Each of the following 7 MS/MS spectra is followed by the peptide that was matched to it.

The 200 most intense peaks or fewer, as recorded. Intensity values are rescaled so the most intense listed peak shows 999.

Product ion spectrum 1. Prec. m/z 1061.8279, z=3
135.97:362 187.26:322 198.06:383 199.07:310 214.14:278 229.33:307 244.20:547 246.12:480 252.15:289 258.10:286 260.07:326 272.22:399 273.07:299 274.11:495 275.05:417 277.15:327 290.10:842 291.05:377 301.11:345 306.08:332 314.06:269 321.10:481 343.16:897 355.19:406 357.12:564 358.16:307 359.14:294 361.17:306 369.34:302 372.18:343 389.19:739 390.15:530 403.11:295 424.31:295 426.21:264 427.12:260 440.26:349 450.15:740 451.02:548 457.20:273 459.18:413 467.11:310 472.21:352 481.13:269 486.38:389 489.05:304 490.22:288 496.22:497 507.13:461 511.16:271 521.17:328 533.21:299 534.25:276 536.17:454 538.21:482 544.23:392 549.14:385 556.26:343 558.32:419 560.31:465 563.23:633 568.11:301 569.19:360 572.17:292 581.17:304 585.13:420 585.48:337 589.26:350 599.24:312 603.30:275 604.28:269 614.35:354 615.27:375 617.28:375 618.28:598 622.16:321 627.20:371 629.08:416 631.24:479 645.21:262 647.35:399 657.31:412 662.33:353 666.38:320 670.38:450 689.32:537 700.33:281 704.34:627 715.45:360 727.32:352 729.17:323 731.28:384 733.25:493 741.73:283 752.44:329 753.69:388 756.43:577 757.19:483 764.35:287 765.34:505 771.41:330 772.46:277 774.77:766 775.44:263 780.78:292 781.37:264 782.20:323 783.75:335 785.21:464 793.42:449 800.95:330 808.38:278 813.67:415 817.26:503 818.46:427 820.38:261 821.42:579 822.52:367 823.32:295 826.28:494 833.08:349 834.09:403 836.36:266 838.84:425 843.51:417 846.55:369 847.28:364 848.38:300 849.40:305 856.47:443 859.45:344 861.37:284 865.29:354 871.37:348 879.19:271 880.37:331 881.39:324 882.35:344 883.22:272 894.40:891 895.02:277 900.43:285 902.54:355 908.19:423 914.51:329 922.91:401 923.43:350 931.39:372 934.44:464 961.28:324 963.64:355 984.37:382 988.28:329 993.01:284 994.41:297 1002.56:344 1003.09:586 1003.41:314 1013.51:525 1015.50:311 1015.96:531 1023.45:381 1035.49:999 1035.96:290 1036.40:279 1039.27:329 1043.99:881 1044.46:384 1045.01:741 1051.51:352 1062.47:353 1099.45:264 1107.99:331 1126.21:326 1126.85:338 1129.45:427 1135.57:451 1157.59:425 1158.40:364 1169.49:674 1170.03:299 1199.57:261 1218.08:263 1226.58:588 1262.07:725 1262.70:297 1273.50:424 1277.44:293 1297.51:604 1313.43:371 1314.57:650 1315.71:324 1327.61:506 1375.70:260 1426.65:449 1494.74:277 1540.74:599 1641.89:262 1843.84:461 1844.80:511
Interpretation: LC[+57.0215]C[+57.0215]EVANSYGWGFVNINLRPYYSEGSK (confidence 0.99)
Cleavages seen: 16 of 26
Protein match: Threonine synthase (Tery_4348, Q10WN4)
Measured neutral mass: 3182.462 Da
Explained peaks: 507.13 y5, 670.38 y6, 1199.57 y10, 1426.65 y12, 1540.74 y13, 820.38 y14++, 1843.84 y16, 1015.50 y17++, 1043.99 y18++, 1375.70 y24++, 274.11 b2, 563.23 b4, 662.33 b5, 733.25 b6, 847.28 b7, 424.31 b7++, 934.44 b8, 879.19 b15++, 993.01 b17++, 403.11 y4-NH3, 246.12 a2, 135.97 immonium Y, 1844.80 y16 M+1

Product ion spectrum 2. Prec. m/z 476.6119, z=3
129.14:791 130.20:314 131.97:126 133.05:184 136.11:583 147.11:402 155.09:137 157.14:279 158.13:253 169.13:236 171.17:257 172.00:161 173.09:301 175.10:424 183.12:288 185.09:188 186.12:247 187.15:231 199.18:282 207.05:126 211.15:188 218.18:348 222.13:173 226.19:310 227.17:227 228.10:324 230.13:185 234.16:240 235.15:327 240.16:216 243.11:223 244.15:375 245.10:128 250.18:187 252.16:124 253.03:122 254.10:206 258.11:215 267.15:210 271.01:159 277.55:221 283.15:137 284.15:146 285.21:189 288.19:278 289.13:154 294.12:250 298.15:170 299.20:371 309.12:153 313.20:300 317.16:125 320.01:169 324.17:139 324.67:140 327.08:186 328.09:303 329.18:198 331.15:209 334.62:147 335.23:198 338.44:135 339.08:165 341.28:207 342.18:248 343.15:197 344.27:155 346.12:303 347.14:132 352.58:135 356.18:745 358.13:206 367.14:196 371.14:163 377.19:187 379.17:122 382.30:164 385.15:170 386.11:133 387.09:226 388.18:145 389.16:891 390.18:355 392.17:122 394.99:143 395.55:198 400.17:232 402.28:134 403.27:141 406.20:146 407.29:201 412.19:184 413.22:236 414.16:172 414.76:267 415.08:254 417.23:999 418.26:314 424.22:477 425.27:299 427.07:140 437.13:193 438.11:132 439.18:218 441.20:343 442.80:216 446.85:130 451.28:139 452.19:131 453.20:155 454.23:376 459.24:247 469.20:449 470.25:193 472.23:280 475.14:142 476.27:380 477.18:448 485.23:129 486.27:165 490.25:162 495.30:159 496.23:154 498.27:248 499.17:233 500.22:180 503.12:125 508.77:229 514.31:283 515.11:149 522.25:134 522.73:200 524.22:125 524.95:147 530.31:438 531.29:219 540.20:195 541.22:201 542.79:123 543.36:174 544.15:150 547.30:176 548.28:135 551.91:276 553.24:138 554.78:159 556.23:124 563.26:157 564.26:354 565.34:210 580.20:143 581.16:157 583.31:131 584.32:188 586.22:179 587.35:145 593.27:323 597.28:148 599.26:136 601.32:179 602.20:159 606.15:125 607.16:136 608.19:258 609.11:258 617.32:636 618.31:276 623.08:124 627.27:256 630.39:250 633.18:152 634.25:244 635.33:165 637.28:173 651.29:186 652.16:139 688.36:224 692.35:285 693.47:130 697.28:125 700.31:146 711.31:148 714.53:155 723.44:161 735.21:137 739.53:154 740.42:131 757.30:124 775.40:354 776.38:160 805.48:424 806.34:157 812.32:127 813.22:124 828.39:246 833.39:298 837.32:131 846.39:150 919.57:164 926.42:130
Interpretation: LGINAIASASIAQAK (confidence 0.99)
Cleavages seen: 12 of 14
Protein match: Aldo/keto reductase (Tery_2756, Q110Y5)
Measured neutral mass: 1426.814 Da
Explained peaks: 147.11 y1, 218.18 y2, 346.12 y3, 417.23 y4, 530.31 y5, 617.32 y6, 688.36 y7, 775.40 y8, 846.39 y9, 424.22 y9++, 171.17 b2, 284.15 b3, 469.20 b5, 418.26 y4 M+1, 470.25 b5 M+1, 618.31 y6 M+1, 776.38 y8 M+1

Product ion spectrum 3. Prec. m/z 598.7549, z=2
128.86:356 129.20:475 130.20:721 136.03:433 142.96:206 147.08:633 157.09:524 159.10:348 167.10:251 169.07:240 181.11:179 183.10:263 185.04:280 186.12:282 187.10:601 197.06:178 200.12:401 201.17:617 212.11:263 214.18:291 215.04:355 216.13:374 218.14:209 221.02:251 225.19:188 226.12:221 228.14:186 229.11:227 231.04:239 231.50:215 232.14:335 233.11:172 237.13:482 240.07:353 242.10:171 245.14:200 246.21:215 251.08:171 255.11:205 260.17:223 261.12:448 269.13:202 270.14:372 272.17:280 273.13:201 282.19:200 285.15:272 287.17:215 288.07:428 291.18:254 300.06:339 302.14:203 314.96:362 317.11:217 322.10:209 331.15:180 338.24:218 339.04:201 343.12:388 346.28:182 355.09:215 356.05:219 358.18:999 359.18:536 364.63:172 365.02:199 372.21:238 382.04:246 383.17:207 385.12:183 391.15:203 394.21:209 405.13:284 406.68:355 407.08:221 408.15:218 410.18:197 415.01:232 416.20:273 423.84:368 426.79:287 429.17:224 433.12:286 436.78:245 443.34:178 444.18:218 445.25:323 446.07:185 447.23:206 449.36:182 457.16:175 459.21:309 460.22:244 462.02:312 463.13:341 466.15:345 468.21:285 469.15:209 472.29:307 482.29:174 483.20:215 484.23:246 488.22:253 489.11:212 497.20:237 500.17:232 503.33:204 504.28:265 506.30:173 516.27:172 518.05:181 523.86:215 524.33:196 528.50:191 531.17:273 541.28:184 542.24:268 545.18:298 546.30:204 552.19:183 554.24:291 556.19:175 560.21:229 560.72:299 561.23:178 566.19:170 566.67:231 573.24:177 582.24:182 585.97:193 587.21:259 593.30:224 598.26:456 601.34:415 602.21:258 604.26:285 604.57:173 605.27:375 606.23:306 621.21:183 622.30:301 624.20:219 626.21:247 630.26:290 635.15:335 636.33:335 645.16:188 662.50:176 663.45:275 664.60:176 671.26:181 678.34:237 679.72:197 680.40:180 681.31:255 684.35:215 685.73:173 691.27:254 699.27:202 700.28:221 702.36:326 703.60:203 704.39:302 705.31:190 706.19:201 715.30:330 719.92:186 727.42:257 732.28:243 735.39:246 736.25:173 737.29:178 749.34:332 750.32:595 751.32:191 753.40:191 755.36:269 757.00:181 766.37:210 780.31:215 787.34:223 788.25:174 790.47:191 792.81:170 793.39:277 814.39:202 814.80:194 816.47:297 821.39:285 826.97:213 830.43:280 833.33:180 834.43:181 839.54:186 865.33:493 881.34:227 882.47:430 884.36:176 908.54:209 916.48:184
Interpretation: EWMDYNPNK (confidence 0.99)
Cleavages seen: 7 of 8
Protein match: AMP-dependent synthetase and ligase (Tery_3820, Q10Y10)
Measured neutral mass: 1195.495 Da
Explained peaks: 147.08 y1, 261.12 y2, 358.18 y3, 472.29 y4, 635.15 y5, 750.32 y6, 881.34 y7, 447.23 b3, 429.17 b3-H2O, 288.07 a2, 136.03 immonium Y, 159.10 immonium W, 751.32 y6 M+1

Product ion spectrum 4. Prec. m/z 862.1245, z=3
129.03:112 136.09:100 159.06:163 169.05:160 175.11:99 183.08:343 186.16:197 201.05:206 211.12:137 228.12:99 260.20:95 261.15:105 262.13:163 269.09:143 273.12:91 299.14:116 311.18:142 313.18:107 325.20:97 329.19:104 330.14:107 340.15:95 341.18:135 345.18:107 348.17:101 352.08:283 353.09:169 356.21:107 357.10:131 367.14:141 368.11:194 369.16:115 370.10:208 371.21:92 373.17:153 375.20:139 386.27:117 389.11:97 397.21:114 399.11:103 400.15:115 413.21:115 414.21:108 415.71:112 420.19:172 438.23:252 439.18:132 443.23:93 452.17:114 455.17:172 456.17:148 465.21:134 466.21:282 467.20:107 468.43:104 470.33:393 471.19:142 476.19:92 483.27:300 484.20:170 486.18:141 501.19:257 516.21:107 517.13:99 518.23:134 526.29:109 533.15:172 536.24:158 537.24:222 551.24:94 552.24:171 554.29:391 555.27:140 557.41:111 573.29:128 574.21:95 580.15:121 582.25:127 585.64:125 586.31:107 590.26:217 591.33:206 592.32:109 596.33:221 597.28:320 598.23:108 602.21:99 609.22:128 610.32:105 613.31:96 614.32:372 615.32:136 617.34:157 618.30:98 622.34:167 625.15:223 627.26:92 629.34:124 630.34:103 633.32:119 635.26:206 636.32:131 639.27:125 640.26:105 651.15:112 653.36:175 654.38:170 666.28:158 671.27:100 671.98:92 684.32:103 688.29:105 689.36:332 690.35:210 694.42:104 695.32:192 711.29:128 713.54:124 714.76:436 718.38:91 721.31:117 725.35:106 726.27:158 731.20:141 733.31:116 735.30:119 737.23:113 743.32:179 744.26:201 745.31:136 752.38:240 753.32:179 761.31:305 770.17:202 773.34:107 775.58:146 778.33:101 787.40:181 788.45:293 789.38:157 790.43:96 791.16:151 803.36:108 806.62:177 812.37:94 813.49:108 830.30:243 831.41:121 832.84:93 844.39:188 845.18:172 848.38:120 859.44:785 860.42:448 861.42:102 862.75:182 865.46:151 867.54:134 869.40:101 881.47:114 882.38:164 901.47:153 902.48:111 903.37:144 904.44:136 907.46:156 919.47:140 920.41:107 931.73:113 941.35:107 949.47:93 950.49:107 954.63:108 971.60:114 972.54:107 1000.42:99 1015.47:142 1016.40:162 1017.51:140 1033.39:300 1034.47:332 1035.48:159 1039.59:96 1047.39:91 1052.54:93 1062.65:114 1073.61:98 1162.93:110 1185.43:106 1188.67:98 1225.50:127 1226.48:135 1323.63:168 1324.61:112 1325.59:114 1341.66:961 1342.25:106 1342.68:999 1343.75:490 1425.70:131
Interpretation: QGDTVIFSANPIPGNTIAVVNTIDK (confidence 0.99)
Cleavages seen: 16 of 24
Protein match: Ribonuclease J (rnj, Q118P1)
Measured neutral mass: 2583.352 Da
Explained peaks: 262.13 y2, 375.20 y3, 476.19 y4, 590.26 y5, 689.36 y6, 788.45 y7, 859.44 y8, 972.54 y9, 1073.61 y10, 1341.66 y13, 501.19 b5, 614.32 b6, 761.31 b7, 848.38 b8, 919.47 b9, 1033.39 b10, 169.05 b2-NH3, 483.27 b5-H2O, 597.28 b6-NH3, 743.32 b7-H2O, 1015.47 b10-H2O, 1016.40 b10-NH3, 273.12 a3, 598.23 b6-NH3 M+1, 615.32 b6 M+1, 789.38 y7 M+1, 860.42 y8 M+1

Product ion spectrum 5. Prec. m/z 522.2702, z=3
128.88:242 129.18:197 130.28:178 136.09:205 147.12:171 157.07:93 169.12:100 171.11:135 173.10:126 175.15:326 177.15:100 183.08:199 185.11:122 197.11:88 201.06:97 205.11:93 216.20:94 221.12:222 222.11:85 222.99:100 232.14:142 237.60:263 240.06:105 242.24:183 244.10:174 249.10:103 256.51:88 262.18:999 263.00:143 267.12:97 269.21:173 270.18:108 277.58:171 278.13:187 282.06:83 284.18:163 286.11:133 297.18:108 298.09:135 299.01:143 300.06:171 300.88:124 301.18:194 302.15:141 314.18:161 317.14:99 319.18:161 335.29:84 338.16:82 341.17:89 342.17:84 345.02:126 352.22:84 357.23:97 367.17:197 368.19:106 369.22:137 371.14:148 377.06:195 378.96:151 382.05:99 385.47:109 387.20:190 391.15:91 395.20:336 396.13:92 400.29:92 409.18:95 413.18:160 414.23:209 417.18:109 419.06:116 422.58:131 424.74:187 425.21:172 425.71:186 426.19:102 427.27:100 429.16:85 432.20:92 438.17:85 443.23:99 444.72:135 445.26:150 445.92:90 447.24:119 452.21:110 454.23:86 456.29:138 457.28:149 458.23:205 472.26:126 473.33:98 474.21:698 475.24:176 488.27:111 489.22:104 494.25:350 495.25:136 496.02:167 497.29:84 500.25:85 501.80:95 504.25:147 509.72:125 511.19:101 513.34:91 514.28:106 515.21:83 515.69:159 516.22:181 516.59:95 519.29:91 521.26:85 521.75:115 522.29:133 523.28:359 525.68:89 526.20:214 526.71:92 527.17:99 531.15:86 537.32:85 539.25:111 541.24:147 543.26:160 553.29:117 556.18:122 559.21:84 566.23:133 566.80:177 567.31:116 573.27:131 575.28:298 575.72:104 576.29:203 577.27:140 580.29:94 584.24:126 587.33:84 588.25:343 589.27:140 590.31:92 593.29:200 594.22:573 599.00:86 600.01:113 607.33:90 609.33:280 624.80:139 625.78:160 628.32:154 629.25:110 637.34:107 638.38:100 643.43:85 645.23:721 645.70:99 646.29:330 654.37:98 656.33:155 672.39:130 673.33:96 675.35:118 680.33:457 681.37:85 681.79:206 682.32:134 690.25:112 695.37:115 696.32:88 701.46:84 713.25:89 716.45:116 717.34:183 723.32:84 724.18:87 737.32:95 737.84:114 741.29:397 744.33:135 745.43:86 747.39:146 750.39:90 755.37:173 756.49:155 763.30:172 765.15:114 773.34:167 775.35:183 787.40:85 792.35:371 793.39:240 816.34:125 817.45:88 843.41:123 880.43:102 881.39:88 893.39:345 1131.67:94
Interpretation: LKETTVTFGNPDSR (confidence 0.99)
Cleavages seen: 11 of 13
Protein match: Uncharacterized protein (Tery_2237, Q112V8)
Measured neutral mass: 1563.789 Da
Explained peaks: 175.15 y1, 262.18 y2, 474.21 y4, 588.25 y5, 645.23 y6, 792.35 y7, 893.39 y8, 447.24 y8++, 242.24 b2, 371.14 b3, 472.26 b4, 573.27 b5, 672.39 b6, 773.34 b7, 475.24 y4 M+1, 589.27 y5 M+1, 793.39 y7 M+1

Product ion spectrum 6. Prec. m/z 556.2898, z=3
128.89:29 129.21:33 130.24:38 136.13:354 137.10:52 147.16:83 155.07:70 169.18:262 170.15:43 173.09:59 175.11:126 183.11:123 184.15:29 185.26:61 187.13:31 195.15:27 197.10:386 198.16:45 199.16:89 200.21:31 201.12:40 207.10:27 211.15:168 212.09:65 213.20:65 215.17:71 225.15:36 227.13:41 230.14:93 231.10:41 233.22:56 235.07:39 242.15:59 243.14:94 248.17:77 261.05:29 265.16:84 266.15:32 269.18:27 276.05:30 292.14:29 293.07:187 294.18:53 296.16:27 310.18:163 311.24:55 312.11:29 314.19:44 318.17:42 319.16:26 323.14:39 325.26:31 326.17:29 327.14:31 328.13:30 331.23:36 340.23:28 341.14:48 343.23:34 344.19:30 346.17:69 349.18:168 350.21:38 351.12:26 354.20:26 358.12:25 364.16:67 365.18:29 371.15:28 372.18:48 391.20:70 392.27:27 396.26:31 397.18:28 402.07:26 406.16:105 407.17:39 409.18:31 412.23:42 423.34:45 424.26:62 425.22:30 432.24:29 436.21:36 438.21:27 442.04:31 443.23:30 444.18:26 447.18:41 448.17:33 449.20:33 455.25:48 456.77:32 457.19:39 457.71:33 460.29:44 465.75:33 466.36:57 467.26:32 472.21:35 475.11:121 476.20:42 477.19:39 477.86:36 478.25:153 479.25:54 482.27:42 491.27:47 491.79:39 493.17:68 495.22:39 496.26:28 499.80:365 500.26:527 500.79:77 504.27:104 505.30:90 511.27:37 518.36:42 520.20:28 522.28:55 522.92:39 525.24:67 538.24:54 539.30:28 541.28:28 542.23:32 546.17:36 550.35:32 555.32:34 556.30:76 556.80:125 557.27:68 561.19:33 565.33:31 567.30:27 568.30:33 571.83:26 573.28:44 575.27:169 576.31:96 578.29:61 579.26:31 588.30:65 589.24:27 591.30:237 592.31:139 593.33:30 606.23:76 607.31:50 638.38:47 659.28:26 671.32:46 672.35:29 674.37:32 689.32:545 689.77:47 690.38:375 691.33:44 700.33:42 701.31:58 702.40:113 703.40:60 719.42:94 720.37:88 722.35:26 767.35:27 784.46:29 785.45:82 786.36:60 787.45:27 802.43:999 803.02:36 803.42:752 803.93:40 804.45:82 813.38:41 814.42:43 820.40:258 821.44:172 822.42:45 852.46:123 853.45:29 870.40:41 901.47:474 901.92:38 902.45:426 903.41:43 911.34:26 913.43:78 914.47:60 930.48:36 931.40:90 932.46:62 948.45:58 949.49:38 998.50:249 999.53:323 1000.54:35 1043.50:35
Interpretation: EAYELLQTQLETTK (confidence 0.99)
Cleavages seen: 10 of 13
Protein match: Protein GrpE (grpE, Q114R5)
Measured neutral mass: 1665.848 Da
Explained peaks: 147.16 y1, 248.17 y2, 349.18 y3, 175.11 y3++, 478.25 y4, 591.30 y5, 820.40 y7, 201.12 b2, 364.16 b3, 493.17 b4, 606.23 b5, 230.14 y2-H2O, 183.11 b2-H2O, 719.42 y6 or b6, 931.40 y8-NH3 or b8-NH3, 136.13 immonium Y, 350.21 y3 M+1, 479.25 y4 M+1, 821.44 y7 M+1

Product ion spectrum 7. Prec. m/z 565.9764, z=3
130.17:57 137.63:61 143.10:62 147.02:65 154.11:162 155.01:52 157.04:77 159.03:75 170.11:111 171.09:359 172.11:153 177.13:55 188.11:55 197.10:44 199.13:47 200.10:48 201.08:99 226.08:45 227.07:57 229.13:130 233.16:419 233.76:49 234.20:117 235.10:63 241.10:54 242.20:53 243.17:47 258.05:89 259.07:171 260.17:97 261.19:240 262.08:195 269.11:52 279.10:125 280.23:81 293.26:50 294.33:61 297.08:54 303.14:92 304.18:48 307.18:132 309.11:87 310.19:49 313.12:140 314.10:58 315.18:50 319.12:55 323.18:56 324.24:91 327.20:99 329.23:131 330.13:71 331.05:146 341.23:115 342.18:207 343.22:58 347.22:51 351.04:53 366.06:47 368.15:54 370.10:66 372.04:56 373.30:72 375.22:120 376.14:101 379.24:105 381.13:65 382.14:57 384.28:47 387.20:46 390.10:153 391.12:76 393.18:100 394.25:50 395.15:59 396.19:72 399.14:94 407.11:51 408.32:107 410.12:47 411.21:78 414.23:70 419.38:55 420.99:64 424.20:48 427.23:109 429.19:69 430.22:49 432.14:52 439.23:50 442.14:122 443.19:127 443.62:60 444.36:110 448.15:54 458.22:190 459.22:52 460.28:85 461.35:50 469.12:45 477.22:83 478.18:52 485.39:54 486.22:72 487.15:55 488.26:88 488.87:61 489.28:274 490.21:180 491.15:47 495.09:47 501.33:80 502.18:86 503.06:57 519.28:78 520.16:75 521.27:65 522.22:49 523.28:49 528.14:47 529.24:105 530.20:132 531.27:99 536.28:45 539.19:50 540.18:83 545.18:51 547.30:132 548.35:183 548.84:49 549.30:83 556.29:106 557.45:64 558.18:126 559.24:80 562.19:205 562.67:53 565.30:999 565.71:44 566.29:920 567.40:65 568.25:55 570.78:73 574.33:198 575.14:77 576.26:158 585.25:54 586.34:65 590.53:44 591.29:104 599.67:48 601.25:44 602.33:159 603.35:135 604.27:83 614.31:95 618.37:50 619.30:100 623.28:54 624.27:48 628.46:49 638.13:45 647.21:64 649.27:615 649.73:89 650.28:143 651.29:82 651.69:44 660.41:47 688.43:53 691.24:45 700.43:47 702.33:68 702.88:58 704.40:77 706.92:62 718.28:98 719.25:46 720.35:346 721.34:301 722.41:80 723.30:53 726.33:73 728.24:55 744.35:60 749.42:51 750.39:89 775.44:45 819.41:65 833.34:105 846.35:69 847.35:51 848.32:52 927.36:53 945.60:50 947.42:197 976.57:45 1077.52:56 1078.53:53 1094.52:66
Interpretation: FILDIFNLASGNMLK (confidence 0.99)
Cleavages seen: 10 of 14
Protein match: Uncharacterized protein (Tery_4957, Q10V53)
Measured neutral mass: 1694.907 Da
Explained peaks: 147.02 y1, 260.17 y2, 562.19 y5, 649.27 y6, 720.35 y7, 833.34 y8, 947.42 y9, 1094.52 y10, 261.19 b2, 489.28 b4, 602.33 b5, 749.42 b6, 976.57 b8, 488.87 b8++, 233.16 a2, 574.33 a5

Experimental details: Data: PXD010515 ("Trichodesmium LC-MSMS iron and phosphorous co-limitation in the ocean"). The sample is from Trichodesmium erythraeum IMS101. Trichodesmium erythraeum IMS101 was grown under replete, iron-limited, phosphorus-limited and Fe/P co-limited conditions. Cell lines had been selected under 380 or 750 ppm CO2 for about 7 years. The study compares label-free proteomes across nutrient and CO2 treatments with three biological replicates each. Experimental condition: strain: IMS101. The enzyme used for digestion was trypsin. Spectra were acquired on Orbitrap Fusion. MS2 resolution: low (0.5 m/z tolerance).